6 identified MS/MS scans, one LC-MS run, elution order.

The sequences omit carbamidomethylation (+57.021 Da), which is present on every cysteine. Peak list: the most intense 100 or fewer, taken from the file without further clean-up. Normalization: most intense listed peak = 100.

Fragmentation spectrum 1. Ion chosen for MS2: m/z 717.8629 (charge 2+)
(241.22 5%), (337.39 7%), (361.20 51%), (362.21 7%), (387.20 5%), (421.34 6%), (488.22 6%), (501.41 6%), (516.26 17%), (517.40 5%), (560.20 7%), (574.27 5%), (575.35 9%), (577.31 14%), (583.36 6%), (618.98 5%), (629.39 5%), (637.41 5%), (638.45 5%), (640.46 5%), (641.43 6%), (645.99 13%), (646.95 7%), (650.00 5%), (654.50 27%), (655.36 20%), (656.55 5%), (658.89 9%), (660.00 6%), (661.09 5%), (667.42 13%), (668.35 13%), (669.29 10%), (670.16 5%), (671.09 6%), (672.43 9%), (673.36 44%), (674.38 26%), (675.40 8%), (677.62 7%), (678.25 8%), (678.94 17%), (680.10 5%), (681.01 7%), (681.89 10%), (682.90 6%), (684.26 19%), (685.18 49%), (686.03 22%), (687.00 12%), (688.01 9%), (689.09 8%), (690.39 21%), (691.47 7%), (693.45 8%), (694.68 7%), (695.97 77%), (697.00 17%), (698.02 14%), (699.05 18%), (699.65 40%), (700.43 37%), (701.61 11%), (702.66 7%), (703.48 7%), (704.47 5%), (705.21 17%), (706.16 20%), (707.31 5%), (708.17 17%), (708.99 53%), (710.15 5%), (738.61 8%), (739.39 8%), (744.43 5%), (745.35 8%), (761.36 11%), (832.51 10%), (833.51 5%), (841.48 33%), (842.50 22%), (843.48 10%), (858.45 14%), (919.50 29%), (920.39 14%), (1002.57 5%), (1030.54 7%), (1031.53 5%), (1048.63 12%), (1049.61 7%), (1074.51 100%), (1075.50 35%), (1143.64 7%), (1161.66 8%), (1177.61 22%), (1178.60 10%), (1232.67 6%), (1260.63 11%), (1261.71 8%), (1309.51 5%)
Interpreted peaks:
m/z 361.20: y3
m/z 577.31: y5
m/z 690.39: y6
m/z 761.36: y7
m/z 832.51: y8
m/z 919.50: y9
m/z 1048.63: y10
m/z 1177.61: y11
m/z 667.42: y12^2
m/z 387.20: b3
m/z 516.26: b4
m/z 745.35: b7
m/z 858.45: b8
m/z 1074.51: b10
m/z 1161.66: b11
m/z 1260.63: b12
m/z 560.20: y5-NH3
m/z 672.43: y6-H2O
m/z 673.36: y6-NH3
m/z 744.43: y7-NH3
m/z 1030.54: y10-H2O
m/z 241.22: b2-NH3
m/z 1143.64: b11-H2O
m/z 488.22: a4
m/z 575.35: a5
m/z 1232.67: a12
m/z 708.99: p-H2O^2
m/z 362.21: y3 M+1
m/z 517.40: b4 M+1
m/z 691.47: y6 M+1
m/z 833.51: y8 M+1
m/z 920.39: y9 M+1
m/z 1049.61: y10 M+1
m/z 1075.50: b10 M+1
m/z 1178.60: y11 M+1
m/z 1261.71: b12 M+1
Peptide: TREESAALTDSVR (confidence 99%)
Share of listed intensity explained: 42% | Cleavages seen: 11 of 12

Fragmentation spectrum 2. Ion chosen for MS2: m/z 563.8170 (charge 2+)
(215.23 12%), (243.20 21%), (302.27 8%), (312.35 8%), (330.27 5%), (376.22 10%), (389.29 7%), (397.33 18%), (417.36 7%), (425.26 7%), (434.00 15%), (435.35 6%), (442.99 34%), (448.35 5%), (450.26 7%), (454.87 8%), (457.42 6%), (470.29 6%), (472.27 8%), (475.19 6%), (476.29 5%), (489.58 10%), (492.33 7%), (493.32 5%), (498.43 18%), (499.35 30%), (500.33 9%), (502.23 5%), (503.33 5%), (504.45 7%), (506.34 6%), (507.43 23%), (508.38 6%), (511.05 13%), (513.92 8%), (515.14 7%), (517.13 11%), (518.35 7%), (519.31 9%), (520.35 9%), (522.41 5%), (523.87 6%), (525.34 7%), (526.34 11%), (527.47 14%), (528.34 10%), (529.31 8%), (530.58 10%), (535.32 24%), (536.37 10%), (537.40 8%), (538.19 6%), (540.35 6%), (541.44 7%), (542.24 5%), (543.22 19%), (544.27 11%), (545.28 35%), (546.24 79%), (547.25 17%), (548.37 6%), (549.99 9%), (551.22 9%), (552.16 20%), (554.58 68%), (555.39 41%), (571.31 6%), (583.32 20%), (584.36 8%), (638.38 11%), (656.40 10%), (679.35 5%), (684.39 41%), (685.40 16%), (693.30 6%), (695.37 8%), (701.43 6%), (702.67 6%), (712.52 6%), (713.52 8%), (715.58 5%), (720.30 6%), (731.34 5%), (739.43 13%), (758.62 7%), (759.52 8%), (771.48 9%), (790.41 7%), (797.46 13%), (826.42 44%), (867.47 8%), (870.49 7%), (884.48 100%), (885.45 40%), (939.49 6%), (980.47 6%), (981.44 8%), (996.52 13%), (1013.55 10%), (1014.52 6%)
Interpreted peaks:
m/z 397.33: y3
m/z 583.32: y4
m/z 684.39: y5
m/z 797.46: y6
m/z 884.48: y7
m/z 442.99: y7^2
m/z 1013.55: y8
m/z 507.43: y8^2
m/z 330.27: b3
m/z 980.47: b8
m/z 996.52: y8-NH3
m/z 425.26: b4-H2O
m/z 526.34: b5-H2O
m/z 215.23: a2
m/z 243.20: b2 or y2-NH3
m/z 554.58: p-H2O^2
m/z 584.36: y4 M+1
m/z 685.40: y5 M+1
m/z 885.45: y7 M+1
m/z 1014.52: y8 M+1
Peptide: IESITWHLK (confidence 99%)
Share of listed intensity explained: 35% | Cleavages seen: 7 of 8

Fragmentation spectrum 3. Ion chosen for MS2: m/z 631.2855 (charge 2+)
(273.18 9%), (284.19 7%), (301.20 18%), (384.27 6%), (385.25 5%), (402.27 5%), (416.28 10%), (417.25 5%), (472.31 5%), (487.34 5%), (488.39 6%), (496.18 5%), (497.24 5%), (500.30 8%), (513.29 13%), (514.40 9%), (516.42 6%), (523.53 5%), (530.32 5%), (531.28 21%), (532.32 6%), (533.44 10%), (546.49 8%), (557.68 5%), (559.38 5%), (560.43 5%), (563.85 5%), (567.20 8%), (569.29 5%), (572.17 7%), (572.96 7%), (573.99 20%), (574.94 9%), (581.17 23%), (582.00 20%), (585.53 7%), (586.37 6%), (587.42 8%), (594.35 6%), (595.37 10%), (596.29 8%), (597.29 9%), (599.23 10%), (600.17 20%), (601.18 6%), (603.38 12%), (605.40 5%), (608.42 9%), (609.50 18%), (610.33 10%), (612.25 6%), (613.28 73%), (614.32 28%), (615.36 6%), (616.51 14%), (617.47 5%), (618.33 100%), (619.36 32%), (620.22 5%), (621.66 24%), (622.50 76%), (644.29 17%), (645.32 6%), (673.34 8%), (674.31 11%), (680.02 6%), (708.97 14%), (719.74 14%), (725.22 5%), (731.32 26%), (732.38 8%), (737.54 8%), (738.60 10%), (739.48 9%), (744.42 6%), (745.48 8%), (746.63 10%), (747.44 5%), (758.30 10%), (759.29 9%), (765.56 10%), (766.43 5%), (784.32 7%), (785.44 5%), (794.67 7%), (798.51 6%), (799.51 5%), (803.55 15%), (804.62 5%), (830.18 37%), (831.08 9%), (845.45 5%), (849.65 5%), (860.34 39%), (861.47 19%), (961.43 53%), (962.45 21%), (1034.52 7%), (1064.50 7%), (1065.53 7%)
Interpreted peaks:
m/z 618.33: y5
m/z 731.32: y6
m/z 860.34: y7
m/z 961.43: y8
m/z 301.20: b2
m/z 402.27: b3
m/z 531.28: b4
m/z 644.29: b5
m/z 284.19: b2-NH3
m/z 513.29: b4-H2O
m/z 273.18: a2
m/z 622.50: p-H2O^2
m/z 532.32: b4 M+1
m/z 619.36: y5 M+1
m/z 645.32: b5 M+1
m/z 732.38: y6 M+1
m/z 861.47: y7 M+1
m/z 962.45: y8 M+1
Peptide: NWTEIPCEGR (confidence 99%)
Share of listed intensity explained: 37% | Cleavages seen: 4 of 9

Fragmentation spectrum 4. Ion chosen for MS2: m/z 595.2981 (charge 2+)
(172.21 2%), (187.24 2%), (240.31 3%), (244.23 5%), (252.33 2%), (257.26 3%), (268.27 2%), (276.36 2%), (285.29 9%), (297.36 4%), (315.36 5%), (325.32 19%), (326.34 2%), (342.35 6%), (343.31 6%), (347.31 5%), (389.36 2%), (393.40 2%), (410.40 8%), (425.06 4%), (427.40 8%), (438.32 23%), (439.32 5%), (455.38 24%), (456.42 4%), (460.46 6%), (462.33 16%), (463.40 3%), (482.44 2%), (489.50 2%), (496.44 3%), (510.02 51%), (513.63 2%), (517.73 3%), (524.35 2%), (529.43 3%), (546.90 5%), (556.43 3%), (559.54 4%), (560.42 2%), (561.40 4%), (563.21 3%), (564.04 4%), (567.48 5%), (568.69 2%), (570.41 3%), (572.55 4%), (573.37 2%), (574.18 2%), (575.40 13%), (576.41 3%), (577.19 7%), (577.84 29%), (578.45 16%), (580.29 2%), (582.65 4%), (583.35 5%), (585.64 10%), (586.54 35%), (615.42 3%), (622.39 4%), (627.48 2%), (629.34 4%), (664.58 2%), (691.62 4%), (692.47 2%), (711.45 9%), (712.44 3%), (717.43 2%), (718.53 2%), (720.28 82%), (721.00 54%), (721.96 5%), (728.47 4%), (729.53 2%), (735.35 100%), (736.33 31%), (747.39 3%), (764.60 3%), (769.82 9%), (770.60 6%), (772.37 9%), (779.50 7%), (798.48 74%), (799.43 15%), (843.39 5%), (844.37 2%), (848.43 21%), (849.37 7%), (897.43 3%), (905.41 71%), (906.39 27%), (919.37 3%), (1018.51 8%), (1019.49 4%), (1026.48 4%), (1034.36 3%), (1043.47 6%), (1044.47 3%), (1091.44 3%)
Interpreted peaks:
m/z 347.31: y3
m/z 462.33: y4
m/z 575.40: y5
m/z 735.35: y6
m/z 848.43: y7
m/z 905.41: y8
m/z 1018.51: y9
m/z 510.02: y9^2
m/z 172.21: b2
m/z 285.29: b3
m/z 342.35: b4
m/z 455.38: b5
m/z 615.42: b6
m/z 728.47: b7
m/z 843.39: b8
m/z 1043.47: b10
m/z 717.43: y6-H2O
m/z 268.27: b3-NH3
m/z 325.32: b4-NH3
m/z 438.32: b5-NH3
m/z 711.45: b7-NH3
m/z 897.43: b9-NH3
m/z 1026.48: b10-NH3
m/z 257.26: a3
m/z 586.54: p-H2O^2
m/z 439.32: b5-NH3 M+1
m/z 456.42: b5 M+1
m/z 463.40: y4 M+1
m/z 576.41: y5 M+1
m/z 712.44: b7-NH3 M+1
m/z 729.53: b7 M+1
m/z 736.33: y6 M+1
m/z 844.37: b8 M+1
m/z 849.37: y7 M+1
m/z 906.39: y8 M+1
m/z 1019.49: y9 M+1
m/z 1044.47: b10 M+1
Peptide: GNLGICLDAEK (confidence 99%)
Share of listed intensity explained: 52% | Cleavages seen: 8 of 10

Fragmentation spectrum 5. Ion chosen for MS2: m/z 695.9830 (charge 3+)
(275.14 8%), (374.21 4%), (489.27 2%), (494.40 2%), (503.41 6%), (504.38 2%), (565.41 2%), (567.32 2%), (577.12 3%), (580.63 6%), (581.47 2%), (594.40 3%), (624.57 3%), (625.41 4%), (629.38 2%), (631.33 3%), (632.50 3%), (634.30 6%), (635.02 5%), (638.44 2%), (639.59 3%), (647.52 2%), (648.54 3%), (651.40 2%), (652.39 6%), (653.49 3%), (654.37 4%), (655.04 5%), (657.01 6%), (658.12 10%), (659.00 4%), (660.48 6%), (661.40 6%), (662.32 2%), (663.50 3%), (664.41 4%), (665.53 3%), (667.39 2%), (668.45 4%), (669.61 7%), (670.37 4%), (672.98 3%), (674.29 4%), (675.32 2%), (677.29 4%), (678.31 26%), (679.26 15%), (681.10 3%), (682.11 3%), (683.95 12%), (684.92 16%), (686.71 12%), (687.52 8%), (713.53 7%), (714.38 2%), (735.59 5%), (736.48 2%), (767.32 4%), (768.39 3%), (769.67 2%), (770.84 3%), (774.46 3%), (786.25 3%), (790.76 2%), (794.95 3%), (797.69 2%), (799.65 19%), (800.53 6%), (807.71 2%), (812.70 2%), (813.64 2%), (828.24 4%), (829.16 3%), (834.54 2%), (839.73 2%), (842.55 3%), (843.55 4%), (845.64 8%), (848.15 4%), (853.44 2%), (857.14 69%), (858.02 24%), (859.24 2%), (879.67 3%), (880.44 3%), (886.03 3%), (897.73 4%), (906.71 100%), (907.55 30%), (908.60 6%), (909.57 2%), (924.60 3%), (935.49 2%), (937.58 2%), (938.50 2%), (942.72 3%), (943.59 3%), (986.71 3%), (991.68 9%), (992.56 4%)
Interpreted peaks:
m/z 503.41: y4
m/z 937.58: y8
m/z 799.65: y14^2
m/z 857.14: y15^2
m/z 658.12: y17^3
m/z 374.21: b3
m/z 489.27: b4
m/z 275.14: b2 or y2
m/z 906.71: y16^2 or b16^2
m/z 504.38: y4 M+1
Peptide: NCVDGDLCSQYASIPMKK (confidence 99%)
Share of listed intensity explained: 34% | Cleavages seen: 5 of 17

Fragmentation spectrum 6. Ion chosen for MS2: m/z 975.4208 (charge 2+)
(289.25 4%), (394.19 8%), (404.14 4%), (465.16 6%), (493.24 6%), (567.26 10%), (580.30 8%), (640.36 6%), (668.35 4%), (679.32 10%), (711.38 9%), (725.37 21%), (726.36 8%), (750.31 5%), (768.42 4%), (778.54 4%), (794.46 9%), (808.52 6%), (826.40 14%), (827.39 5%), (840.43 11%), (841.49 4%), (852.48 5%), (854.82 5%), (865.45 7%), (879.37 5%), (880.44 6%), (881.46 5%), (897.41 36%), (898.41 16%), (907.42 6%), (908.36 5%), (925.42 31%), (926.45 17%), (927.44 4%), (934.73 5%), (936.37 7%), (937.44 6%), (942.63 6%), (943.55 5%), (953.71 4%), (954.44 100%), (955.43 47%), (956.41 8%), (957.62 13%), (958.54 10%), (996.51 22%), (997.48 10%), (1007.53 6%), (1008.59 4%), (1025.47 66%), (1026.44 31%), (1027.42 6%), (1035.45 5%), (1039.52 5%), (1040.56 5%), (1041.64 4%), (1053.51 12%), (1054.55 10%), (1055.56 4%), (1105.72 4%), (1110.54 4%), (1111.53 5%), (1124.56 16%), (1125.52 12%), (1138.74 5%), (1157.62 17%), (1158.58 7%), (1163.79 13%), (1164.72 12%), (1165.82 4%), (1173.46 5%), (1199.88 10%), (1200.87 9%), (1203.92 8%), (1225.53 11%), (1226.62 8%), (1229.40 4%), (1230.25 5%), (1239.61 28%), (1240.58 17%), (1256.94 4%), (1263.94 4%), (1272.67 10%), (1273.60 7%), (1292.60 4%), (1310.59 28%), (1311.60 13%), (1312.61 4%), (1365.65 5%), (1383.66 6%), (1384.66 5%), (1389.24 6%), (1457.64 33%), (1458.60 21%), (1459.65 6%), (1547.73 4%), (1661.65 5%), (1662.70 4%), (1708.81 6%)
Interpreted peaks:
m/z 289.25: y2
m/z 404.14: y3
m/z 567.26: y4
m/z 668.35: y5
m/z 725.37: y6
m/z 840.43: y7
m/z 897.41: y8
m/z 954.44: y9
m/z 1025.47: y10
m/z 1124.56: y11
m/z 1239.61: y12
m/z 1310.59: y13
m/z 1457.64: y14
m/z 852.48: y16^2
m/z 394.19: b3
m/z 493.24: b4
m/z 640.36: b5
m/z 711.38: b6
m/z 826.40: b7
m/z 925.42: b8
m/z 996.51: b9
m/z 1053.51: b10
m/z 1110.54: b11
m/z 1225.53: b12
m/z 1383.66: b14
m/z 1661.65: b16
m/z 879.37: y8-H2O
m/z 880.44: y8-NH3
m/z 936.37: y9-H2O
m/z 1007.53: y10-H2O
m/z 1292.60: y13-H2O
m/z 808.52: b7-H2O
m/z 907.42: b8-H2O
m/z 1035.45: b10-H2O
m/z 1365.65: b14-H2O
m/z 465.16: a4
m/z 726.36: y6 M+1
m/z 827.39: b7 M+1
m/z 841.49: y7 M+1
m/z 898.41: y8 M+1
m/z 926.45: b8 M+1
m/z 955.43: y9 M+1
m/z 997.48: b9 M+1
m/z 1008.59: y10-H2O M+1
m/z 1026.44: y10 M+1
m/z 1125.52: y11 M+1
m/z 1226.62: b12 M+1
m/z 1240.58: y12 M+1
m/z 1311.60: y13 M+1
m/z 1384.66: b14 M+1
m/z 1458.60: y14 M+1
m/z 1662.70: b16 M+1
Peptide: MDFVFADVAGGDGTYDNR (confidence 99%)
Share of listed intensity explained: 71% | Cleavages seen: 15 of 17

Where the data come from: Sample organism: Chlamydomonas reinhardtii. Co-fractionation mass spectrometry (CF-MS) of Chlamydomonas reinhardtii native protein extracts, used to find conserved plant protein complexes. Whole-organism extract of strain UTEX 90 was separated by size exclusion and by ion exchange chromatography. An attempted nuclear extract of the cell-wall-less strain UTEX 2337 was separated by size exclusion. Each fraction was analysed by LC-MS/MS. The digestion used trypsin. Fragmentation was carried out by CID. Fragment masses are of low resolution, good to about 0.5 m/z.